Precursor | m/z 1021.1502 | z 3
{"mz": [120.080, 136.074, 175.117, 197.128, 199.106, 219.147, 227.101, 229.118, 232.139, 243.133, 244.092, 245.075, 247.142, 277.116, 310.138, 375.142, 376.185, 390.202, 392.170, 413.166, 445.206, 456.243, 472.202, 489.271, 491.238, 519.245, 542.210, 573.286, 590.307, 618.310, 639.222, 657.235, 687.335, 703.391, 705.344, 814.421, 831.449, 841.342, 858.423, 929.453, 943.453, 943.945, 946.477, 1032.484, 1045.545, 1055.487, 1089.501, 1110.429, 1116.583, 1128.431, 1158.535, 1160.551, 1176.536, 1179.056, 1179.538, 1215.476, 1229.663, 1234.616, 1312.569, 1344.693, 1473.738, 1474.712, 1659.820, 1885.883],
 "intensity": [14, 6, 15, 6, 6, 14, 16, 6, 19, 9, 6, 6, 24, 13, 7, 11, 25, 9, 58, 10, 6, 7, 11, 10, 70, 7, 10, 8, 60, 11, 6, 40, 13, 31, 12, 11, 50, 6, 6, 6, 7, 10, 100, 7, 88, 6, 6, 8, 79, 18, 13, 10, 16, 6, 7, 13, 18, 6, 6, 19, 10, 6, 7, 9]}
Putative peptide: VFELESPETGSPEGEEDLAVDQLVVC(cam)GR
Conf.: 0.99
Alternative assignments: nothing close
Molecular formula: C130H205N33O50S | Error: +1.8 ppm | Explained intensity: 88% | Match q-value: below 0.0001 | Measured neutral mass: 3060.429 Da | Residues whose order the peaks leave open: V1-F2, P7-T9, P12-E15
What each peak is: 175.117 y1 | 232.139 y2 | 392.170 y3 | 491.238 y4 | 590.307 y5 | 703.391 y6 | 831.449 y7 | 946.477 y8 | 1045.545 y9 | 1116.583 y10 | 1229.663 y11 | 1344.693 y12 | 1473.738 y13 | 1885.883 y17 | 943.453 y17 2+ | 1179.056 y22 2+ | 247.142 b2 | 376.185 b3 | 489.271 b4 | 618.310 b5 | 705.344 b6 | 1032.484 b9 | 1089.501 b10 | 1176.536 b11 | 375.142 y3-NH3 | 573.286 y5-NH3 | 814.421 y7-NH3 | 929.453 y8-NH3 | 687.335 b6-H2O | 1158.535 b11-H2O | 219.147 a2 | 199.106 internal-PE-CO | 227.101 internal-PE | 229.118 internal-DL | 243.133 internal-EL | 244.092 internal-DQ | 245.075 internal-ED | 277.116 internal-FE | 390.202 internal-FEL | 413.166 internal-PEGE | 456.243 internal-VDQL | 472.202 internal-PETGS | 519.245 internal-FELE | 542.210 internal-PEGEE | 657.235 internal-PEGEED | 120.080 imm. F

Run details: Species of origin: Toxoplasma gondii ME49. Sample conditions: strain: ME49; extract: in-gel tryptic digest. Proteolysis was carried out with trypsin. For these measurements the instrument was Orbitrap Eclipse.